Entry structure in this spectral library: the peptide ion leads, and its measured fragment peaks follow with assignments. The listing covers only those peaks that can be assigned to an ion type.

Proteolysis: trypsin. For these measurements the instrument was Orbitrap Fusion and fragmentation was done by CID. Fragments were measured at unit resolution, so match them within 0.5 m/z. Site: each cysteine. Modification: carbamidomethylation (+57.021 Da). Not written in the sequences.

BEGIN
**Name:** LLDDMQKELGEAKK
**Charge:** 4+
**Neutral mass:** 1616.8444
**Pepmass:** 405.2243
          mz     Relative   Annotation
      199.23           12           a2
      227.22            7           b2
      314.25            7           a3
      388.10            9 y7++ or y10+++
      464.90          100       y12+++
      502.68           55       y13+++
      532.30            7           y5
      533.32            3   y5 isotope
      627.36            3       y6-H2O
END
How sure: very strong